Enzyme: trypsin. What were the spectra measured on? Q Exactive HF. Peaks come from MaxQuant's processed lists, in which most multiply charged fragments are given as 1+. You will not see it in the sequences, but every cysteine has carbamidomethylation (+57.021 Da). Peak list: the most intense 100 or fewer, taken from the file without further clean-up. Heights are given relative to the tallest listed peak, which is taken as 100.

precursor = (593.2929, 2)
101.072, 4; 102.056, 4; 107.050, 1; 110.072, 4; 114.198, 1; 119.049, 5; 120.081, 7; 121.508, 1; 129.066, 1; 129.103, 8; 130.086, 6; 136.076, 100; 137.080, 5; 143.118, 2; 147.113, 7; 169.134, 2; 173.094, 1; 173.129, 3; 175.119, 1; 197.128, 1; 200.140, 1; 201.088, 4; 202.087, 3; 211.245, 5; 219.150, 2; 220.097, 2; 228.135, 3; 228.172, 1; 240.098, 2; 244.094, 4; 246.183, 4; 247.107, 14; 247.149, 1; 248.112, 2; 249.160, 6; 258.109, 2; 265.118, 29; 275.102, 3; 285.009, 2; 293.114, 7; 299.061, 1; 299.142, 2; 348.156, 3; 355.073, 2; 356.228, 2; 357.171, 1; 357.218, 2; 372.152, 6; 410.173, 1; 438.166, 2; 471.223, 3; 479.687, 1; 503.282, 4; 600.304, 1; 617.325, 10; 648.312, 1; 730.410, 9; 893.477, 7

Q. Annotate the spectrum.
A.
147.11: y1+ +K
246.18: y2+ +V
503.28: y4+ +EQ
617.33: y5+ +N
730.41: y6+ +L
893.48: y7+ +Y
293.11: b2+ +EY
129.10: y1-H2O+
130.09: y1-NH3+
228.17: y2-H2O+
356.23: y3-H2O+
357.22: y3-NH3+
600.30: y5-NH3+
275.10: b2-H2O+
438.17: b3-H2O+
102.06: a1+
265.12: a2+
200.14: int. LN-CO
228.14: int. LN
240.10: int. EQ-H2O
244.09: int. NE
258.11: int. EQ
372.15: int. NEQ
471.22: int. NEQV
101.07: immonium Q
136.08: immonium Y
137.08: immonium Y M+1

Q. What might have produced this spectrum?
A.
1) EYYLNEQVK, 99%

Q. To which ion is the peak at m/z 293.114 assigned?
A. The peak at m/z 293.114 is assigned to b2+, which represents the first 2 residues (EY), charge 1+.

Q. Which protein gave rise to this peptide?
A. Lon protease (lon, Q0KBK2), residues 231 to 239.